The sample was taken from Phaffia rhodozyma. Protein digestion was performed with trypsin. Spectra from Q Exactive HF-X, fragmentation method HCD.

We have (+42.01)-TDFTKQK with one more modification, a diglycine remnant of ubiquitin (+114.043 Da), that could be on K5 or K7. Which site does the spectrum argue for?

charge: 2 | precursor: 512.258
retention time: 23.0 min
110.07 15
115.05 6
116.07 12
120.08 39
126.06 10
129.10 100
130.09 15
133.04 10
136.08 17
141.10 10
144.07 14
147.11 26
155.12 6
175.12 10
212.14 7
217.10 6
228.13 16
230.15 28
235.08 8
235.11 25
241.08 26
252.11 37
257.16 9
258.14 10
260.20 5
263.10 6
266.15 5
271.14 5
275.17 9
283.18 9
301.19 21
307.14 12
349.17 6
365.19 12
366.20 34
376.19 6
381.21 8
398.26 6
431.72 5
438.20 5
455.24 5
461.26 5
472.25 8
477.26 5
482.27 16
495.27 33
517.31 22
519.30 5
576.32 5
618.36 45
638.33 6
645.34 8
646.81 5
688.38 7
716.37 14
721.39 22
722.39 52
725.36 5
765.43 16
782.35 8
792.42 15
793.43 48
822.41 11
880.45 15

The modification sits at K5, so the peptide is (+42.01)-TDFTK(+114.04)QK. A fit to y1 at 147.11 and y2 at 275.17 is obtained with K5 and not with K7.

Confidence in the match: confident
Interpreted peaks: y1 147.11 | y2 275.17 | y3 517.31 | y4 618.36 | y5 765.43 | y6 880.45 | b1 144.07 | y1-H2O 129.10 | y1-NH3 130.09 | y2-H2O 257.16 | y2-NH3 258.14 | y6-H2O 2+ 431.72 | b2-H2O 241.08 | a1 116.07 | TK(+114.04)Q internal 472.25 | imm. F 120.08
Likely also present: TKAPSGVSFK, charge 2, m/z 511.29; its peaks: b2 230.15 | b3 301.19 | y3 381.21 | y7 721.39 | y8 792.42